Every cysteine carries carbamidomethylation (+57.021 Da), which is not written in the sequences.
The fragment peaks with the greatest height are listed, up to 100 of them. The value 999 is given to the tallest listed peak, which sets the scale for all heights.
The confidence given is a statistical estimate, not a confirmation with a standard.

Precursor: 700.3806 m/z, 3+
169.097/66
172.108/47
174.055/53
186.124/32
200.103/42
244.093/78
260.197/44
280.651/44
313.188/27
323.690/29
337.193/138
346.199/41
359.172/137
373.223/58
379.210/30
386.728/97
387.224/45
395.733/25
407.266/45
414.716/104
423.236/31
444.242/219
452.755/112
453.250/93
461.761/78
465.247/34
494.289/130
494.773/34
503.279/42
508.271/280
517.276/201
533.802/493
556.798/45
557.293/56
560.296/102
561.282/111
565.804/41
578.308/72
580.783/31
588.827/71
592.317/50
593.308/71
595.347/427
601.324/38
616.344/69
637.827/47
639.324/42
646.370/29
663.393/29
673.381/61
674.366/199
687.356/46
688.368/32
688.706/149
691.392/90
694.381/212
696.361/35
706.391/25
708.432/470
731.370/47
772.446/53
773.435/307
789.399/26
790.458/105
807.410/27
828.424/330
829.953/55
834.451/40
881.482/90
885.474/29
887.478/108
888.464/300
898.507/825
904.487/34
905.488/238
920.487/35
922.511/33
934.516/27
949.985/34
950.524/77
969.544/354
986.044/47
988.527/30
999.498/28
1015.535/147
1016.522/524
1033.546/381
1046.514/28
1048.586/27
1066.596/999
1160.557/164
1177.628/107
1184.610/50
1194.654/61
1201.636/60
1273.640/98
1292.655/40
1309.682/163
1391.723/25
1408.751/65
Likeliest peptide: QALQHLVDQPAW(+3.99)ITSFLK
Estimated confidence: 90%
Molecular formula: C97H151N25O27; Monoisotopic mass: 2098.1211 Da; Precursor mass error: -0.5 ppm; Matched intensity: 82%; Cleavages seen: 15 of 17; Residues the ladder does not order: T14-S15, L17-K18
Ions assigned:
| m/z | ion |
|---|---|
| 260.197 | y2 |
| 407.266 | y3 |
| 595.347 | y5 |
| 708.432 | y6 |
| 898.507 | y7 |
| 969.544 | y8 |
| 1066.596 | y9 |
| 533.802 | y9 2+ |
| 1194.654 | y10 |
| 1309.682 | y11 |
| 1408.751 | y12 |
| 829.953 | y14 2+ |
| 950.524 | y16 2+ |
| 986.044 | y17 2+ |
| 200.103 | b2 |
| 313.188 | b3 |
| 578.308 | b5 |
| 691.392 | b6 |
| 346.199 | b6 2+ |
| 790.458 | b7 |
| 395.733 | b7 2+ |
| 905.488 | b8 |
| 453.250 | b8 2+ |
| 1033.546 | b9 |
| 517.276 | b9 2+ |
| 565.804 | b10 2+ |
| 1201.636 | b11 |
| 601.324 | b11 2+ |
| 1391.723 | b12 |
| 696.361 | b12 2+ |
| 881.482 | y7-NH3 |
| 1048.586 | y9-H2O |
| 1177.628 | y10-NH3 |
| 588.827 | y10-H2O 2+ |
| 1292.655 | y11-NH3 |
| 885.474 | y15-NH3 2+ |
| 423.236 | b4-H2O |
| 560.296 | b5-H2O |
| 561.282 | b5-NH3 |
| 280.651 | b5-H2O 2+ |
| 673.381 | b6-H2O |
| 674.366 | b6-NH3 |
| 337.193 | b6-H2O 2+ |
| 772.446 | b7-H2O |
| 773.435 | b7-NH3 |
| 386.728 | b7-H2O 2+ |
| 387.224 | b7-NH3 2+ |
| 887.478 | b8-H2O |
| 888.464 | b8-NH3 |
| 444.242 | b8-H2O 2+ |
| 1015.535 | b9-H2O |
| 1016.522 | b9-NH3 |
| 508.271 | b9-H2O 2+ |
| 556.798 | b10-H2O 2+ |
| 557.293 | b10-NH3 2+ |
| 1184.610 | b11-NH3 |
| 592.317 | b11-H2O 2+ |
| 687.356 | b12-H2O 2+ |
| 172.108 | a2 |
| 663.393 | a6 |
| 694.381 | precursor-H2O 3+ |
| 169.097 | int PA |
| 244.093 | int DQ |
| 359.172 | int PAW(+3.99) |
| 379.210 | int LQH |
| 465.247 | int HLVD |

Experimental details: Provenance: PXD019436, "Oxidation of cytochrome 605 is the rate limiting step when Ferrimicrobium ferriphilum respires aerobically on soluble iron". The sample comes from Ferrimicrobium acidiphilum DSM 19497. Sample conditions: strain: DSM 19497; material: cells. The peptides come from proteins digested with trypsin. MS instrument: Orbitrap Fusion | fragmentation: HCD.